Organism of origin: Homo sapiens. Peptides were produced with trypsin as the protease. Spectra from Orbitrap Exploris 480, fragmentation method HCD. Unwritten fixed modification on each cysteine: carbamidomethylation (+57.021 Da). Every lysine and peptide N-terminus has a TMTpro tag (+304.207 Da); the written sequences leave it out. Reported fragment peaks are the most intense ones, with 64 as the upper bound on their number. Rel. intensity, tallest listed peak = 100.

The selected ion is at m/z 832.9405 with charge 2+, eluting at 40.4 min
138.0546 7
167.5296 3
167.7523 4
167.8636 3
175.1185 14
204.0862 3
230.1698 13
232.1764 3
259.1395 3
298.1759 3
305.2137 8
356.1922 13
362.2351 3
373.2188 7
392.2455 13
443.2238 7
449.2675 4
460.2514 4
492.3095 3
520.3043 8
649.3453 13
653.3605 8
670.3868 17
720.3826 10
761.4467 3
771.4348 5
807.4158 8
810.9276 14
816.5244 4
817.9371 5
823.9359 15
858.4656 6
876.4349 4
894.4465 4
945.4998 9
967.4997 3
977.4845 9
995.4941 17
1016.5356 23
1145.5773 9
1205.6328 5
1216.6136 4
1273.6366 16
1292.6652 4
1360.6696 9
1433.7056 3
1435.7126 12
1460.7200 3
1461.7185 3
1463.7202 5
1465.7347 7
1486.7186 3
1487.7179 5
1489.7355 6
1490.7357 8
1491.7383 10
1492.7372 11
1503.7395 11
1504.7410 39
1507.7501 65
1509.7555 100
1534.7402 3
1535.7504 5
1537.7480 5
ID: SGAQ[+0.9840]ASSTPLSPTR (99%)
Mods: deamidation on Q4; Chemical formula: C63[13C]7H118N18[15N]2O26; Precursor mass error: -2.2 ppm; Explained intensity: 42%; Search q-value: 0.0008; Protein: Prelamin-A/C (LMNA, P02545); Observed mass: 1663.866 Da; Order not shown by the fragments: P9-L10, P12-T13
Ions assigned:
138.0546 7 none
167.5296 3 none
167.7523 4 none
167.8636 3 none
175.1185 14 y1
204.0862 3 none
230.1698 13 none
232.1764 3 none
259.1395 3 y2-NH3
298.1759 3 PLS internal
305.2137 8 intact tag
356.1922 13 y3-NH3
362.2351 3 none
373.2188 7 y3
392.2455 13 b1
443.2238 7 y4-NH3
449.2675 4 b2
460.2514 4 y4
492.3095 3 a3
520.3043 8 b3
649.3453 13 b4
653.3605 8 y6-NH3
670.3868 17 y6
720.3826 10 b5
761.4467 3 none
771.4348 5 y7
807.4158 8 b6
810.9276 14 none
816.5244 4 none
817.9371 5 none
823.9359 15 p-H2O++
858.4656 6 y8
876.4349 4 b7-H2O
894.4465 4 b7
945.4998 9 y9
967.4997 3 a8
977.4845 9 b8-H2O
995.4941 17 b8
1016.5356 23 y10
1145.5773 9 y11
1205.6328 5 b10
1216.6136 4 y12
1273.6366 16 y13
1292.6652 4 b11
1360.6696 9 none
1433.7056 3 none
1435.7126 12 none
1460.7200 3 none
1461.7185 3 none
1463.7202 5 none
1465.7347 7 none
1486.7186 3 none
1487.7179 5 none
1489.7355 6 none
1490.7357 8 none
1491.7383 10 none
1492.7372 11 none
1503.7395 11 none
1504.7410 39 none
1507.7501 65 none
1509.7555 100 none
1534.7402 3 none
1535.7504 5 none
1537.7480 5 none